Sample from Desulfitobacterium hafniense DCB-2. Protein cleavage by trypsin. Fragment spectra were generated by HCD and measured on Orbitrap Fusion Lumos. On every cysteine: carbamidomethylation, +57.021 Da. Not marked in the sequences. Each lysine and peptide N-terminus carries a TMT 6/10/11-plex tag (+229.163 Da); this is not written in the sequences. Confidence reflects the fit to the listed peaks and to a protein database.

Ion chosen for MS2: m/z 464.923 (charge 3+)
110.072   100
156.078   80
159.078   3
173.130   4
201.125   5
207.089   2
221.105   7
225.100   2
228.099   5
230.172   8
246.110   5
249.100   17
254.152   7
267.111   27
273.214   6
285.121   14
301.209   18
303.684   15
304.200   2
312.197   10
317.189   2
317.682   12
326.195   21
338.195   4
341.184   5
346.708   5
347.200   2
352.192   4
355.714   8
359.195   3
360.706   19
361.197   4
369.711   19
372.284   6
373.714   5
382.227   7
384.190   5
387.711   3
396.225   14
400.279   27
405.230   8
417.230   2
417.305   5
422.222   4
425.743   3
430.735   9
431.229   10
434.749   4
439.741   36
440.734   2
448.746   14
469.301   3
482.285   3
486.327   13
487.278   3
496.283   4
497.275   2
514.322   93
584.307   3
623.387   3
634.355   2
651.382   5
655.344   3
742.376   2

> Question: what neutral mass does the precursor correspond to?
M = (m/z − 1.00728) × 3 = 1391.747 Da.

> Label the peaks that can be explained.
immonium H: 110.072
b3: 514.322
y1: 156.078
b7-H2O 2+: 439.741
y2-H2O: 267.111
b2: 400.279
b4 2+: 326.195
b5-H2O 2+: 360.706
b5 2+: 369.711
b1: 301.209
b7 2+: 448.746
b6-H2O 2+: 396.225
y2: 285.121
a3: 486.327
b4-NH3 2+: 317.682
cleaved tag: 230.172
b6 2+: 405.230
a2: 372.284
a1: 273.214
y3: 384.190
internal-SAS: 246.110
internal-SAS-H2O: 228.099
b4: 651.382
internal-SL: 201.125
b5-NH3 2+: 361.197
b8-H2O 2+: 496.283
internal-SL-CO: 173.130
y5: 584.307
internal-SA: 159.078
a4: 623.387
internal-SASL: 359.195
y6: 655.344
b4-NH3: 634.355
y7: 742.376
y4: 497.275
b4-H2O 2+: 317.189
internal-HS-H2O: 207.089
internal-HS: 225.100

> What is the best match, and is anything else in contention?
AVNHSASLVEH [near certain]

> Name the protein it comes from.
Methyl-accepting chemotaxis sensory transducer with Cache sensor (Dhaf_0079, B8FY43), residues 386 to 396.

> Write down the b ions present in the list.
b1, b2, b3, b4, b5, b6 and b7.

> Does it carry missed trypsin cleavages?
No missed cleavages.